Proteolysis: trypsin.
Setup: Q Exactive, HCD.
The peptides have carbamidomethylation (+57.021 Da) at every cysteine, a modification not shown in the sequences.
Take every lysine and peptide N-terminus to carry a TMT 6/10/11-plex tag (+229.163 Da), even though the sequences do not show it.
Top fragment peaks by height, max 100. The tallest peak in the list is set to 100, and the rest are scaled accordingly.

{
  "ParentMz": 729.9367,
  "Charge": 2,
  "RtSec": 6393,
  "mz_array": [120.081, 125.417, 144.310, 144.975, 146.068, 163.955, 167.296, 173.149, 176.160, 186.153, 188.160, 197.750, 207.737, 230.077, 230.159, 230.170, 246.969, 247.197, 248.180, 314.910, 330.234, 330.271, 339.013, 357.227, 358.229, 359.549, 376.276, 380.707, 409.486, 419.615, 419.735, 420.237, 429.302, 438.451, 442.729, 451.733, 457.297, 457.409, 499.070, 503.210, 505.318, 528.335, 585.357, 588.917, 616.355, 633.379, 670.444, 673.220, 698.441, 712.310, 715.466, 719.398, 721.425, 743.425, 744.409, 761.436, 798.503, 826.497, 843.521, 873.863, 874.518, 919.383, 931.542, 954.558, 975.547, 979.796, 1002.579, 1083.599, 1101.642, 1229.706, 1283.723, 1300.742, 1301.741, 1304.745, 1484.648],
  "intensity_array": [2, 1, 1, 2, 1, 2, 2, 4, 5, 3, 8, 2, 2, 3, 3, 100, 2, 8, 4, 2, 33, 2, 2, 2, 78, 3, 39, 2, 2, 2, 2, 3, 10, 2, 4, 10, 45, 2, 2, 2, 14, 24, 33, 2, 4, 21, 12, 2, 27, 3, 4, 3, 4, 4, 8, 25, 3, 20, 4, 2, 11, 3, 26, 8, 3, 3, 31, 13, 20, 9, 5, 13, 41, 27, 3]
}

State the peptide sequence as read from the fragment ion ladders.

The 2+ precursor at m/z 729.9367 corresponds to a neutral mass of 1457.859 Da.

Reading from the C-terminal end, the y series starts at water plus a proton (19.018):
y1 376.276: +357.258 = K(+229.16)
y2 505.318: +129.042 = E
y3 633.379: +128.061 = Q
y4 761.436: +128.057 = Q
y5 874.518: +113.082 = L/I
y6 931.542: +57.024 = G
y7 1002.579: +71.037 = A
y8 1101.642: +99.063 = V
Step from the final y ion to the whole peptide (MH+): 357.22 = Q with the terminal +229.16

b series from the N-terminal end, starting value H+ (1.007):
b1 358.229: +357.222 = Q with the terminal +229.16
b2 457.297: +99.068 = V
b3 528.335: +71.038 = A
b4 585.357: +57.022 = G
b5 698.441: +113.084 = L/I
b6 826.497: +128.056 = Q
b7 954.558: +128.061 = Q
b8 1083.599: +129.041 = E
The gap from the last b ion to the whole peptide (MH+, less water) is 357.26, which corresponds to K(+229.16)

Match = QVAGLQQEK, mass (calc.) = 1457.861 Da. Caveat: nothing in these steps tells L from I.

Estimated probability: 0.99
Peak annotations:
ion	m/z
tag ion	230.170
b_1	358.229
b_2	457.297
y_1	376.276
b_4	585.357
a_1	330.234
y_7	1002.579
b_5	698.441
y_6	931.542
y_4	761.436
b_3	528.335
y_3	633.379
b_6	826.497
y_8	1101.642
y_2	505.318
b_8	1083.599
a_5	670.444
y_5	874.518
a_2	429.302
b_7	954.558
y_4-NH3	744.409
y_3-NH3	616.355
y_4-H2O	743.425
p-NH3++	721.425
a_6	798.503